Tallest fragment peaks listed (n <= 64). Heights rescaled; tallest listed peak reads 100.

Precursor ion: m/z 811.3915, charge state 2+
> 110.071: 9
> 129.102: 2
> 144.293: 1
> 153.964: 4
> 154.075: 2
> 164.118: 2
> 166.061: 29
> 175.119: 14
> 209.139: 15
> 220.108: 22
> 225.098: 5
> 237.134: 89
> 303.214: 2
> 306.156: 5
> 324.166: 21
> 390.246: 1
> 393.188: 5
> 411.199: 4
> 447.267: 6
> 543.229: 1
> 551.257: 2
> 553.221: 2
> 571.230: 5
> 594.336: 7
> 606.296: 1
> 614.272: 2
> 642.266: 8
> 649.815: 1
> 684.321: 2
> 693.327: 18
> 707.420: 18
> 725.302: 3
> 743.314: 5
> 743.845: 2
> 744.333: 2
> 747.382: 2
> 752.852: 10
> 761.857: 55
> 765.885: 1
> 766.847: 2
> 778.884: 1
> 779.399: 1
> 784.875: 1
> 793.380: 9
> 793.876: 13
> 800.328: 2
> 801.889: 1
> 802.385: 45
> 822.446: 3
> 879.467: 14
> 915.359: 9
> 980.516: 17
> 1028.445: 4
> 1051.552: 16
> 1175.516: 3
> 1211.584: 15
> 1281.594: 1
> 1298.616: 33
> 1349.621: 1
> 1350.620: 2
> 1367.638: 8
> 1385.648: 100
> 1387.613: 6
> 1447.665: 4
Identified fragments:
| m/z | ion |
|---|---|
| 110.071 | Imm-H |
| 175.119 | y1 |
| 209.139 | a2 |
| 225.098 | int HS |
| 237.134 | b2 |
| 303.214 | y2 |
| 306.156 | b3-H2O |
| 324.166 | b3 |
| 390.246 | y3 |
| 393.188 | b4-H2O |
| 411.199 | b4 |
| 447.267 | y4 |
| 553.221 | b5-H2O |
| 571.230 | b5 |
| 594.336 | y5 |
| 606.296 | y11++ |
| 614.272 | a6 |
| 642.266 | b6 |
| 649.815 | y12++ |
| 684.321 | y13-H2O++ |
| 693.327 | y13++ |
| 707.420 | y6 |
| 725.302 | b7-H2O |
| 743.314 | b7 |
| 752.852 | y14-H2O++ |
| 761.857 | y14++ |
| 800.328 | b8 |
| 802.385 | precursor-H2O++ |
| 822.446 | y7 |
| 879.467 | y8 |
| 915.359 | b9 |
| 980.516 | y9 |
| 1028.445 | b10 |
| 1051.552 | y10 |
| 1175.516 | b11 |
| 1211.584 | y11 |
| 1281.594 | y12-NH3 |
| 1298.616 | y12 |
| 1367.638 | y13-H2O |
| 1385.648 | y13 |
| 1447.665 | b14 |
Peptide matches: {"VHSSC[+57.0215]ATGDIFGSKR": 0.99}
Molecular formula: C67H108N22O23S; Monoisotopic mass: 1620.7678 Da; Error: +0.4 ppm; Explained intensity: 84%; From protein: Riboflavin biosynthesis protein RibBA (ribBA, A0A6N2X9U1); Species: Bacteroides intestinalis; Observed mass: 1620.768 Da

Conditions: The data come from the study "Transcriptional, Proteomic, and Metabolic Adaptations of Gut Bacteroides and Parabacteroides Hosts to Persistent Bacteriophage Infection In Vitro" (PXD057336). Protease for the digest: trypsin. These are HCD spectra acquired on Orbitrap Exploris 480.